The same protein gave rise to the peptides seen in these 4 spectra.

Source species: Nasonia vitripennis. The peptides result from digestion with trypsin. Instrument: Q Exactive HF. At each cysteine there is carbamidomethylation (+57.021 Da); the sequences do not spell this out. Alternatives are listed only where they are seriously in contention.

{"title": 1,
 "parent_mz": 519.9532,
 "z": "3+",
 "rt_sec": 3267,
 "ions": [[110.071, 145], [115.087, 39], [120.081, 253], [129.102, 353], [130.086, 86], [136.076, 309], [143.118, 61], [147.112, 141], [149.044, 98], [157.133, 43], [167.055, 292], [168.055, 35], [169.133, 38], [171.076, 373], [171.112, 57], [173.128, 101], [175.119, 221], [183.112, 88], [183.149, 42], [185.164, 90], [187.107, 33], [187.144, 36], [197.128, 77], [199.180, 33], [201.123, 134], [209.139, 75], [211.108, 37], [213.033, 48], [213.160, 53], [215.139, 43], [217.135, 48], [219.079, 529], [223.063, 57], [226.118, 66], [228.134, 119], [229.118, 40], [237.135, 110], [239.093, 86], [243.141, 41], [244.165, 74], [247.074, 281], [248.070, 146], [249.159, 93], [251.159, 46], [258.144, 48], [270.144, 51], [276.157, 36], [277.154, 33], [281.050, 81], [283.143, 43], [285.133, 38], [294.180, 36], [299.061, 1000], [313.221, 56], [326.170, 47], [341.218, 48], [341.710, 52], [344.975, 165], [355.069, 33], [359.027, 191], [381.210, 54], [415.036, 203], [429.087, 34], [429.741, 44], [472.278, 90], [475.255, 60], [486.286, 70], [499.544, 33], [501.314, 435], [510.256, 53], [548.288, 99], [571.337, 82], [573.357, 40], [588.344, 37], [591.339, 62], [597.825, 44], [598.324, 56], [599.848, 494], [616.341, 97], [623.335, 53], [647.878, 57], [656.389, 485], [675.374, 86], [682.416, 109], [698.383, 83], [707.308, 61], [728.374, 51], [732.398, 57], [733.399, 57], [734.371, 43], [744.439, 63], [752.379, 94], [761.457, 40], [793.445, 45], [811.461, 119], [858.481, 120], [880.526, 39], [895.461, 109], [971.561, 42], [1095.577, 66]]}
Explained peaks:
- y(1), 175.119
- y(4), 501.314
- y(4)(2+), 251.159
- y(5), 616.341
- y(6), 744.439
- y(7), 858.481
- y(7)(2+), 429.741
- y(8), 971.561
- y(8)(2+), 486.286
- y(10)(2+), 571.337
- y(11)(2+), 599.848
- y(12)(2+), 656.389
- b(2), 247.074
- y(5)-H2O, 598.324
- y(11)-NH3(2+), 591.339
- y(12)-NH3(2+), 647.878
- a(2), 219.079
- int LGG, 228.134
- int LLN, 341.218
Best match: DMLGGLLNKDPTKR - very high
Likely interfering peptide: SCLVSLGYSIGKDR (3+, m/z 518.94): b(2) 248.070, y(5) 588.344, y(6) 675.374, y(8) 895.461, y(10) 1095.577

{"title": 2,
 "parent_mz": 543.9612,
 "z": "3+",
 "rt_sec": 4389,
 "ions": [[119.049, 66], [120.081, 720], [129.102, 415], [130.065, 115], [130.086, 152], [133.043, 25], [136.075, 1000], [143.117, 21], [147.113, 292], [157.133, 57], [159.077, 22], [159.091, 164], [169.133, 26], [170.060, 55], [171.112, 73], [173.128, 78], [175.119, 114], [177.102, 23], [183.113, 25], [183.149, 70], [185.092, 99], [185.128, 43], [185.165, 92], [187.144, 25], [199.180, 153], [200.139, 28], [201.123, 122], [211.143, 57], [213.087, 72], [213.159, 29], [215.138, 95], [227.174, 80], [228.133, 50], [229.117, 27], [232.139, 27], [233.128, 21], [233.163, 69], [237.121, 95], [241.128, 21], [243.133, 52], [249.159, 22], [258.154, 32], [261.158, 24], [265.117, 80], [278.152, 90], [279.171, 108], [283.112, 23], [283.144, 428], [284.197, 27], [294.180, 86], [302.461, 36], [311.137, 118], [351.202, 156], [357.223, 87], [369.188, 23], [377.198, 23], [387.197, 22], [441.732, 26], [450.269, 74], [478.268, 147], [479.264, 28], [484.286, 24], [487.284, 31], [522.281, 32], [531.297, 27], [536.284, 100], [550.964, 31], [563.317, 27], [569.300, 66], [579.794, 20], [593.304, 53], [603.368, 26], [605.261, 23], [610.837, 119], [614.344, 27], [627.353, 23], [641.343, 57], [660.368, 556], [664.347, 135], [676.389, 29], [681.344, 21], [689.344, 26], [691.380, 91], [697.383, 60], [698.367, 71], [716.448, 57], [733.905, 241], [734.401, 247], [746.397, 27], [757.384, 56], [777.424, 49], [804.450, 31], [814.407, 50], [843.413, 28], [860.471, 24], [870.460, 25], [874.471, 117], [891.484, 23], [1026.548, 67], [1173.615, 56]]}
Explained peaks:
- y(1), 147.113
- y(2), 294.180
- y(3), 351.202
- y(4), 450.269
- y(11)(2+), 610.837
- y(12)(2+), 660.368
- y(13)(2+), 733.905
- b(2), 311.137
- y(1)-H2O, 129.102
- y(1)-NH3, 130.086
- a(2), 283.144
- int GT, 159.077
- int VL-CO, 185.165
- int TL-CO, 187.144
- int VL, 213.159
- int TL, 215.138
- int VLRD, 484.286
- imm F, 120.081
- imm Y, 136.075
- y(13)(2+) isotope, 734.401
Best match: YFVLRDDGTLVGFK - very high

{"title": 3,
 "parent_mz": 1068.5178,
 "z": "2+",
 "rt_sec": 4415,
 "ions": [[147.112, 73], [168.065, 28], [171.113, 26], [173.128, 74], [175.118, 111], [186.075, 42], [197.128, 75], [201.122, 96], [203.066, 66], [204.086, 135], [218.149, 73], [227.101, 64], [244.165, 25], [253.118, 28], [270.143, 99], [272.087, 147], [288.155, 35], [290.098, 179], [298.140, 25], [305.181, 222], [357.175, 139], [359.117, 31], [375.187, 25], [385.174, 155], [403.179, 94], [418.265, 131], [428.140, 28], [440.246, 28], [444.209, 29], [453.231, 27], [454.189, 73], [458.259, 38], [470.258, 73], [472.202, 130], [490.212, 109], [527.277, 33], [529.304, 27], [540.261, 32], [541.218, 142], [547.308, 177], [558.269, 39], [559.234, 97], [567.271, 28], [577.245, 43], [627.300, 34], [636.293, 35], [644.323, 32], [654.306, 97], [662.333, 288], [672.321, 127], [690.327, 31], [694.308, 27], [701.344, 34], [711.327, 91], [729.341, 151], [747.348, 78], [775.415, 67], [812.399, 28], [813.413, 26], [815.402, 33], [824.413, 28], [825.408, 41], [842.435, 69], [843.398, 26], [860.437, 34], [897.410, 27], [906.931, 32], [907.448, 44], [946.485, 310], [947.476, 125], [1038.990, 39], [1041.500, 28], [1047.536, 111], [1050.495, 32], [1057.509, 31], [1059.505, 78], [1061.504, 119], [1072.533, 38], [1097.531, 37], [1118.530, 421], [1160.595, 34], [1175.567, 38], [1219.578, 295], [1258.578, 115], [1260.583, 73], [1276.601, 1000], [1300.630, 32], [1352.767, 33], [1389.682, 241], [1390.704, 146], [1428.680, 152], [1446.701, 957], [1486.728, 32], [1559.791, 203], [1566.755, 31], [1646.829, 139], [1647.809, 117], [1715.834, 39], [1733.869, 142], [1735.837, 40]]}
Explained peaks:
- y(1), 147.112
- y(2), 218.149
- y(3), 305.181
- y(4), 418.265
- y(5), 547.308
- y(6), 662.333
- y(7), 775.415
- y(9), 946.485
- y(10), 1061.504
- y(11), 1118.530
- y(12), 1219.578
- y(13), 1276.601
- y(14), 1389.682
- y(15), 1446.701
- y(16), 1559.791
- y(17), 1646.829
- y(18), 1733.869
- b(2), 203.066
- b(3), 290.098
- b(4), 403.179
- b(5), 490.212
- b(6), 577.245
- b(7), 690.327
- b(8), 747.348
- b(9), 860.437
- y(2)-NH3, 201.122
- y(3)-NH3, 288.155
- y(6)-H2O, 644.323
- y(13)-H2O, 1258.578
- y(15)-H2O, 1428.680
- y(17)-NH3(2+), 815.402
- y(18)-H2O, 1715.834
- b(3)-H2O, 272.087
- b(4)-H2O, 385.174
- b(5)-H2O, 472.202
- b(6)-H2O, 559.234
- b(7)-H2O, 672.321
- b(8)-H2O, 729.341
- b(12)-H2O, 1057.509
- a(4), 375.187
- precursor-H2O(2+), 1059.505
- int LG, 171.113
Best match: SDSISSLGLGTGDGNIDELSAK - very high

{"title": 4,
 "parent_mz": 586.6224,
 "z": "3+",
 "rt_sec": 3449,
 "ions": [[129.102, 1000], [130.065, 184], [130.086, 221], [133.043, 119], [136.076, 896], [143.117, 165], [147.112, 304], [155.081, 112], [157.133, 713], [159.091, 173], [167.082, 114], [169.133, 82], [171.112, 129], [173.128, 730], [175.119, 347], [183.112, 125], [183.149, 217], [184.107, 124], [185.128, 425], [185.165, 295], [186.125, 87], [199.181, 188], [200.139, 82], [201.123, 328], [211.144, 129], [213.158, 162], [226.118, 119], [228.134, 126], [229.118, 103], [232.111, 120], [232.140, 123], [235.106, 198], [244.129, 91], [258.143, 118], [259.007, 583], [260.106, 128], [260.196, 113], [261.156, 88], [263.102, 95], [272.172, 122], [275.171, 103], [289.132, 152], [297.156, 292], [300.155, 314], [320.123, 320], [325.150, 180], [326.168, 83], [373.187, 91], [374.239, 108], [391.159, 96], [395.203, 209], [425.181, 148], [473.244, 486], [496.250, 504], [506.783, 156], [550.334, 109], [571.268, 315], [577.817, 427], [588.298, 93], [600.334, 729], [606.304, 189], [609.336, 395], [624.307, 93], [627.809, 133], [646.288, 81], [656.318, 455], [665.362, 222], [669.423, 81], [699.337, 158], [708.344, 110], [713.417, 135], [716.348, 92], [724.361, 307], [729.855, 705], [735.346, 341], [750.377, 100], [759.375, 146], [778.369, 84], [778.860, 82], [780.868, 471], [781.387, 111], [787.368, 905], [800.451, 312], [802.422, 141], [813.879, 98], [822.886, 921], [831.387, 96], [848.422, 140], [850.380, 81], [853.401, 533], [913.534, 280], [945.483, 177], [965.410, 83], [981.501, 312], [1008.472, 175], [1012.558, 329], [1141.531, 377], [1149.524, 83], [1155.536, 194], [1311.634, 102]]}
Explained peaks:
- y(1), 175.119
- y(2), 232.140
- y(3), 395.203
- y(4), 496.250
- y(5), 609.336
- y(6), 724.361
- y(7), 853.401
- y(8), 981.501
- y(9), 1141.531
- y(9)(2+), 571.268
- y(10)(2+), 627.809
- y(11), 1311.634
- y(11)(2+), 656.318
- y(12)(2+), 729.855
- y(13)(2+), 787.368
- y(14)(2+), 822.886
- b(2), 185.128
- b(3), 300.155
- b(10), 1149.524
- y(13)-H2O(2+), 778.369
- y(13)-NH3(2+), 778.860
- y(14)-H2O(2+), 813.879
- a(2), 157.133
- int DFG, 320.123
- int ADFG, 391.159
- imm C(cam), 133.043
- imm Y, 136.076
Best match: IADFGLCKEDITYGR - very high
Likely interfering peptide: QMLSLPEVQK (2+, m/z 586.82): y(1) 147.112, b(2) 260.106, y(2) 275.171, b(3) 373.187, y(3) 374.239, y(5) 600.334, y(6) 713.417, y(7) 800.451, y(8) 913.534

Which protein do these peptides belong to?
non-specific serine/threonine protein kinase (100122383, A0A7M7GFK0).

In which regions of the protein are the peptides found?
YFVLRDDGTLVGFK (37-50), SDSISSLGLGTGDGNIDELSAK (155-176), IADFGLCKEDITYGR (337-351), DMLGGLLNKDPTKR (425-438).

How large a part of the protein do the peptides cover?
65 of its 540 residues (12%).